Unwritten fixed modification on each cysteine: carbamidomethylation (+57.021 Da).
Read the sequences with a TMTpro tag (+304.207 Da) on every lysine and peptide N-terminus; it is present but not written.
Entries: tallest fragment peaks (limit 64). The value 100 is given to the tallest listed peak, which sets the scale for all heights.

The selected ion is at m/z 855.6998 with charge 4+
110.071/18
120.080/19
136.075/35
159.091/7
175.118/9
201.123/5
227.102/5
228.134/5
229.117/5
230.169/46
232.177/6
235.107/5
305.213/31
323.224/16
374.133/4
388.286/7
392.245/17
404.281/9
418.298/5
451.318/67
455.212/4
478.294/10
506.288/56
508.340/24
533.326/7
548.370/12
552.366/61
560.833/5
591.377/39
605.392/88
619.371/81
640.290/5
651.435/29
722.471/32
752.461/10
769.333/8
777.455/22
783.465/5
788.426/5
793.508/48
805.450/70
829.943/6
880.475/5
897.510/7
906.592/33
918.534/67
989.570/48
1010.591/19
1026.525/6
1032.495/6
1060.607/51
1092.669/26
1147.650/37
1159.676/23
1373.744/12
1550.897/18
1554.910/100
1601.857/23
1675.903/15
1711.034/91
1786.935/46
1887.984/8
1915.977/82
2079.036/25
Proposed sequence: VEHINLHPELDGQEYVVEFDFPGK (99%)
Modified residues: only the fixed ones
Chemical formula: C145[13C]14H237N33[15N]4O46
Calculated monoisotopic mass: 3418.7695 Da
Backbone bonds with an ion: 16 of 23
Source protein: DNA topoisomerase 1 (Top1, Q04750)
Protein positions: 511-534
Neutral mass: 3418.770 Da
Residues the ladder does not order: H3-I4, P8-E9, L10-D11, V16-D20
What each peak is:
* 451.32 = y1
* 508.34 = y2
* 605.39 = y3
* 752.46 = y4
* 404.28 = b1
* 533.33 = b2
* 783.47 = b4
* 897.51 = b5
* 1010.59 = b6
* 1147.65 = b7
* 1373.74 = b9
* 1601.86 = b11
* 829.94 = b12 2+
* 1786.94 = b13
* 1915.98 = b14
* 2079.04 = b15
* 880.48 = b5-NH3
* 1887.98 = a14
* 455.21 = internal PELD
* 640.29 = internal PELDGQ
* 110.07 = H immonium
* 120.08 = F immonium
* 136.08 = Y immonium
* 305.21 = intact tag

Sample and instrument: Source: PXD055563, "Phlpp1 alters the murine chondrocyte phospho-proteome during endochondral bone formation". Species sampled: Mus musculus. Digested with trypsin. The experiment used Orbitrap Fusion Lumos as its mass spectrometer.